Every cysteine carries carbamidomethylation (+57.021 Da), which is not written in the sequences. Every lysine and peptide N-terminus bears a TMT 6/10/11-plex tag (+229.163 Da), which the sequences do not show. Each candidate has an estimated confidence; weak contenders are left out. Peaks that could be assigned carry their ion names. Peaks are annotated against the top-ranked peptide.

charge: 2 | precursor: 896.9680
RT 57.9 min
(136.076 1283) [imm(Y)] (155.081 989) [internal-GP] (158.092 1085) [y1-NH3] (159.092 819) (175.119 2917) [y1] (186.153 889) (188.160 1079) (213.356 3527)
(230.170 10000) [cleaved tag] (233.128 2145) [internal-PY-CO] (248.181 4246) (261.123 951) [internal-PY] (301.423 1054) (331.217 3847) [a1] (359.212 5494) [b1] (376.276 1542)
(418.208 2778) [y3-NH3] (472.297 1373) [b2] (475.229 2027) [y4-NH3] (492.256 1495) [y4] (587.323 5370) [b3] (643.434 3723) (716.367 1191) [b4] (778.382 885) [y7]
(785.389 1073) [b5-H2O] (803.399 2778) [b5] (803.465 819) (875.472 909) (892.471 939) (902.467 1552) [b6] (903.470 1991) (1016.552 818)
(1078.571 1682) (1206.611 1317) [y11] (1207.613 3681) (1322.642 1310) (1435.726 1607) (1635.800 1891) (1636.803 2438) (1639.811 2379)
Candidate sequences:
* ELDESVLGQTGPYR - almost certain, 99%
Modifications: only the fixed ones; Elemental formula: C75[13C]4H126N19[15N]O27; Explained intensity: 58%; Cleavages seen: 9 of 13; Protein match: Mitochondrial import inner membrane translocase subunit TIM44 (Timm44, O35857); Residues: 189-202; Species: Mus musculus; Neutral mass: 1791.921 Da

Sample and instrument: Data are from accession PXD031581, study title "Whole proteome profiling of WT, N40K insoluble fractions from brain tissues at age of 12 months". Sample species: Mus musculus. The sample: run type: fraction series; material: hippocampus; time: 12 months of age; extract: RIPA-insoluble fraction (8 M urea, 2% SDS); tmt mix: wild type and N40K transgenic; fraction: 30. The digesting enzyme was trypsin. Spectra from Q Exactive HF, fragmentation method HCD.